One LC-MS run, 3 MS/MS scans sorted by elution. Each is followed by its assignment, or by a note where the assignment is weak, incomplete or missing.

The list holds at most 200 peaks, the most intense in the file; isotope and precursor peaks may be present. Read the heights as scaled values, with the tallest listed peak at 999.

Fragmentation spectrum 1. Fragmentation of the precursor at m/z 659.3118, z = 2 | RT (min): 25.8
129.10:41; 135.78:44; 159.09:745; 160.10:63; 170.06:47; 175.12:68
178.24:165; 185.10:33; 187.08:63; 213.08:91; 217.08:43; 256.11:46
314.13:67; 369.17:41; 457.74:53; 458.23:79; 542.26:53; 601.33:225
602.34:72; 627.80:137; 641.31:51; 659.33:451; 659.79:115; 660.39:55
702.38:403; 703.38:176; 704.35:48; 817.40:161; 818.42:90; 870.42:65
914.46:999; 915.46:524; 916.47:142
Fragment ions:
175.12	y1 +R
601.33	y5
702.38	y6 +T
817.40	y7 +D
914.46	y8 +P
217.08	b2 +ES
542.26	y9-NH3²⁺
314.13	PDT internal
159.09	immonium W
160.10	immonium W M+1
602.34	y5 M+1
703.38	y6 M+1
915.46	y8 M+1
916.47	y8 M+2
Ranked matches:
* ESWPDTPETVR via the M+1 peak (confidence 0.99)
Calculated monoisotopic mass: 1315.6044 Da | Intensity explained: 69% | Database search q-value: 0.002 | Order taken from the database: E1-S2, P7-V10

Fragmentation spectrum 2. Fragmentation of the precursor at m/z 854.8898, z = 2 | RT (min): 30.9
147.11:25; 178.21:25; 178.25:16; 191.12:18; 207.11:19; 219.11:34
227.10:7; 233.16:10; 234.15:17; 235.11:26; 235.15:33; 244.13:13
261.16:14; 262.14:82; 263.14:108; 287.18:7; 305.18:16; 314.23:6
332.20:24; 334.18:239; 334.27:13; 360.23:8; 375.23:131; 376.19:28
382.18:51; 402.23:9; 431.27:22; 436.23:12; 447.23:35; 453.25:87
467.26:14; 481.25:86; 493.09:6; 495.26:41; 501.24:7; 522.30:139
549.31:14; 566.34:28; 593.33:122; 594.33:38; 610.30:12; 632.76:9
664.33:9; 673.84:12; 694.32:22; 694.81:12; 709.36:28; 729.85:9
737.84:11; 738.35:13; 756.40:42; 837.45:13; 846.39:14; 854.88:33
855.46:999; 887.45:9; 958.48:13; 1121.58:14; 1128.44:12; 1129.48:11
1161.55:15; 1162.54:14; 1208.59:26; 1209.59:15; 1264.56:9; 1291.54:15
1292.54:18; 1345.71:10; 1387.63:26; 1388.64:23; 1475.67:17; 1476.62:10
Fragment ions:
147.11	y1 +K
234.15	y2 +S
305.18	y3 +A
846.39	y7
1161.55	y10 +SVE
1387.63	y12 +PE
694.32	y12²⁺
737.84	y13²⁺ +S
235.11	b2 +YA
1128.44	b10
287.18	y3-H2O
207.11	a2
1162.54	y10 M+1
1388.64	y12 M+1
Ranked matches:
* YASPESVEENYIASK and a sodium ion in place of a proton (+21.982 Da), position not fixed by the fragments (confidence 0.40)

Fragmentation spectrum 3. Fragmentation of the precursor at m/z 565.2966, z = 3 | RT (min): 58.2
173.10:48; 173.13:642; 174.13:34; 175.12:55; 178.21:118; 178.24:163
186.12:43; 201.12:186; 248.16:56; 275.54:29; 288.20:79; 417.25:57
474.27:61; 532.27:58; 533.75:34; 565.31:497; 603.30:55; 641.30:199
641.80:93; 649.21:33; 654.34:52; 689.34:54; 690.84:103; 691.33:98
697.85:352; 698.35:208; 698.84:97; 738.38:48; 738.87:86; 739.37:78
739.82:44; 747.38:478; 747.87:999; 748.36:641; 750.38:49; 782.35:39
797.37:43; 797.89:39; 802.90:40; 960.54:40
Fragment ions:
175.12	y1 +R
288.20	y2 +L
417.25	y3 +E
532.27	y4 +D
533.75	y9²⁺
654.34	y11²⁺ +QI
697.85	y12²⁺ +S
747.38	y13²⁺ +V
201.12	b2 +SL
689.34	y12-NH3²⁺
738.38	y13-H2O²⁺
738.87	y13-NH3²⁺
173.13	a2
174.13	a2 M+1
698.35	y12²⁺ M+1
739.37	y13-NH3²⁺ M+1
Ranked matches:
* SLVSQIIVNADDELR and a sodium ion in place of a proton (+21.982 Da), position not fixed by the fragments (confidence 0.90)

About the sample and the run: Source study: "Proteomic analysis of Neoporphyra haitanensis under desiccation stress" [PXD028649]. Species of origin: Pyropia haitanensis. Recorded for this sample: material: thalli; treatment: desiccation to 5% relative water content. Digested with trypsin. Acquired on Orbitrap Fusion Lumos with HCD.